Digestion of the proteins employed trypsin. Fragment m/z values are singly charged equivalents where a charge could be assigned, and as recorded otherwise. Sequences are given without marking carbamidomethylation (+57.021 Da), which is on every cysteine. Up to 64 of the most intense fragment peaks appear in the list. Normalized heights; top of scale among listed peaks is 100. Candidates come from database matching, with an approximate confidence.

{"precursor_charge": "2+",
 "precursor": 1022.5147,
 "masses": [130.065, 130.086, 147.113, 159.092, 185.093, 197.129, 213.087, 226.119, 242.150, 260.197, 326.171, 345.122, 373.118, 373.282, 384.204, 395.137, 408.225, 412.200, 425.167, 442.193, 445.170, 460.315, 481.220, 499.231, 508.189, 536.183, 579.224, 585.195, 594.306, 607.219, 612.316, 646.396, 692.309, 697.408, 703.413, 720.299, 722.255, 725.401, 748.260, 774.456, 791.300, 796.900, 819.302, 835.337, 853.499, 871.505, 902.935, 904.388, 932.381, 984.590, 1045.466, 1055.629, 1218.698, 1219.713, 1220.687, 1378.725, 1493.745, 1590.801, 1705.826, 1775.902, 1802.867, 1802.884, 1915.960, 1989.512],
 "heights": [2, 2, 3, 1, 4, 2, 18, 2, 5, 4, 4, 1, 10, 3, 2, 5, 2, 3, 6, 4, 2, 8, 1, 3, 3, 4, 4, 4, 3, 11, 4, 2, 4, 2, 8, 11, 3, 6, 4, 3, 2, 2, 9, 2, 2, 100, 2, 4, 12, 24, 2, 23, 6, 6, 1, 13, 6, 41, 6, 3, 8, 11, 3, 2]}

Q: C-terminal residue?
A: Lysine, K.

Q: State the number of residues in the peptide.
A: Peptide length = 19 residues.

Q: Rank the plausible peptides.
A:
1. GALPDPDCYALPAGWSLLK, probability 0.99

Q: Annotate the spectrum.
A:
130.09	y1-NH3
147.11	y1
159.09	imm. W
185.09	PD-CO internal
213.09	PD internal
226.12	PAG internal
242.15	b3
260.20	y2
326.17	LPD internal
373.12	PDC internal
373.28	y3
395.14	CYA internal
412.20	PAGW internal
425.17	PDPD internal
460.32	y4
499.23	PAGWS internal
536.18	PDCY internal
585.20	PDPDC internal
607.22	PDCYA internal
612.32	PAGWSL internal
646.40	y5
703.41	y6
720.30	PDCYAL internal
748.26	PDPDCY internal
774.46	y7
853.50	y8-H2O
871.51	y8
984.59	y9
1055.63	y10
1218.70	y11
1378.73	y12
1493.75	y13
1590.80	y14
1705.83	y15
1802.88	y16
1915.96	y17